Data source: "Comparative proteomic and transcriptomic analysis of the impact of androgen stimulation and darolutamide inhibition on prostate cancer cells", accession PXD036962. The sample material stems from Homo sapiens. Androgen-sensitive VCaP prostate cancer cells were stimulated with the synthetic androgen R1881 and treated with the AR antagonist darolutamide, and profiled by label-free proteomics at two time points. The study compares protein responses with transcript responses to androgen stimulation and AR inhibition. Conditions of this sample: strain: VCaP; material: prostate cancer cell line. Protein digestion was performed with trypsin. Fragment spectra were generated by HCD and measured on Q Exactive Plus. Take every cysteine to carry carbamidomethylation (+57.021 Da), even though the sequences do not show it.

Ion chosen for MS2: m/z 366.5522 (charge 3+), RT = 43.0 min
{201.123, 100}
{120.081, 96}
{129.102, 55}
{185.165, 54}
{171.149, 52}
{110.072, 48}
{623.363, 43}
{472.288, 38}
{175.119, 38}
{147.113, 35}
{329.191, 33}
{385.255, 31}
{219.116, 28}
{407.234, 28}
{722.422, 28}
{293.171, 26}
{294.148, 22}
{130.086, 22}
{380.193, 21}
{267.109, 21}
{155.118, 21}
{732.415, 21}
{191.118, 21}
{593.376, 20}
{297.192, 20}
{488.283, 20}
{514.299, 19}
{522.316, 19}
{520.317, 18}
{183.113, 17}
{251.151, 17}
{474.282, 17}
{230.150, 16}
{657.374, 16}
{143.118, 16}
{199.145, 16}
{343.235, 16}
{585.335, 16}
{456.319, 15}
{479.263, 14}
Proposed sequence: IVVEHIIM[Oxidation]K [high]
Modified residues: oxidation on M8; Calculated monoisotopic mass: 1096.6315 Da; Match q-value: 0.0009; Measured neutral mass: 1096.635 Da; Order not fixed by the main ion series: I1-E4
Interpreted peaks: {"y1": 147.11, "y2": 294.15, "y3": 407.23, "y4": 520.32, "y5": 657.37, "y5²⁺": 329.19, "y1-H2O": 129.10, "y1-NH3": 130.09, "y2-CH4SO": 230.15, "y3-CH4SO": 343.24, "y4-CH4SO": 456.32, "y5-CH4SO": 593.38, "y5-CH4SO²⁺": 297.19, "y6-CH4SO": 722.42, "a2": 185.17, "EHI internal": 380.19, "VEHI internal": 479.26, "H immonium": 110.07}